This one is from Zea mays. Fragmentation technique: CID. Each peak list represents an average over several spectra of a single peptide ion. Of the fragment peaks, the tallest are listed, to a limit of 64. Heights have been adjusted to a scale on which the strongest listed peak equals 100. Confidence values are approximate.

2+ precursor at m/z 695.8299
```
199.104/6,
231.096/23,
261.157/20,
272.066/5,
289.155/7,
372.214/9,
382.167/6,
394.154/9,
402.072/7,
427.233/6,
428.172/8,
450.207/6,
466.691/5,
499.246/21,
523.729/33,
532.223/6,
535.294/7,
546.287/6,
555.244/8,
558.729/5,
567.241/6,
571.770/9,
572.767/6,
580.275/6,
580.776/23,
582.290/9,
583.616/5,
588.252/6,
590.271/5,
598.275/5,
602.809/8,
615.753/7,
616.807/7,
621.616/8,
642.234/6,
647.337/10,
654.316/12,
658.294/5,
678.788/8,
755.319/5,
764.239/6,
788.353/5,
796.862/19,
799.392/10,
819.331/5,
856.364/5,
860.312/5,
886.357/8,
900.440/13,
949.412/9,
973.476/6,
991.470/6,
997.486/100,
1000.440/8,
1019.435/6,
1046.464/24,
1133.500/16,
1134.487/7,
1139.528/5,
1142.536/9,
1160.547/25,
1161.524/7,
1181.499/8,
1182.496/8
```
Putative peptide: TEYPTYTYPQK
Certainty: very strong
Modified residues: none
Theoretical neutral mass: 1389.6452 Da
Share of listed intensity explained: 42%
Backbone bonds with an ion: 7 of 10
Explained peaks: 199.10 = internal PT, 231.10 = b2, 372.21 = y3, 394.15 = b3, 428.17 = internal YTY, 499.25 = y8^2+, 535.29 = y4, 571.77 = y9-18^2+, 580.78 = y9^2+, 755.32 = b6, 799.39 = y6, 856.36 = b7, 900.44 = y7, 997.49 = y8, 1019.44 = b8, 1142.54 = y9-18, 1160.55 = y9